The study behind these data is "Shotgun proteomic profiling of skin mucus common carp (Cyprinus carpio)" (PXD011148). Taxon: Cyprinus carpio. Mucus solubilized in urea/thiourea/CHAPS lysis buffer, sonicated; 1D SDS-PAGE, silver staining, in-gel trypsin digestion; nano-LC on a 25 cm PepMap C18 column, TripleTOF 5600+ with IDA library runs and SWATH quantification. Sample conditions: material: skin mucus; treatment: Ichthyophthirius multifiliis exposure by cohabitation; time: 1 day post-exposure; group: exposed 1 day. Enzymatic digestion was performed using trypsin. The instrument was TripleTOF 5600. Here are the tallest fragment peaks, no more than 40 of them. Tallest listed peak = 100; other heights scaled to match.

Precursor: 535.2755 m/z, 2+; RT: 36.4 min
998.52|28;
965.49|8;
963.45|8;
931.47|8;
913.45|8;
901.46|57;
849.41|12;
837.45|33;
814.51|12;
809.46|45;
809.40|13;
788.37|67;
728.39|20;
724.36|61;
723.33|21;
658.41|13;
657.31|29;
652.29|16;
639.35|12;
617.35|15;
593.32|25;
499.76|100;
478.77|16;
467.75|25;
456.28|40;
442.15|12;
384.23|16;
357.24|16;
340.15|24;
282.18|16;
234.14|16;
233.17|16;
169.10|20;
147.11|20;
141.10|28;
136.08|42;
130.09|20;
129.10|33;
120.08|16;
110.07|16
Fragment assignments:
ion	m/z
y8++	499.76
y6	788.37
y7	901.46
Imm-Y	136.08
a2	141.10
y8	998.52
b6	723.33
y1	147.11
b2	169.10
y1-NH3	130.09
b3	282.18
internal-PLMM(ox)Y	652.29
internal-MM(ox)Y	442.15
Leading candidate: APLMM(ox)YISK, 75%; alternatively APLM(ox)MYISK, 20%
Positional isomers that this scan does not fully resolve.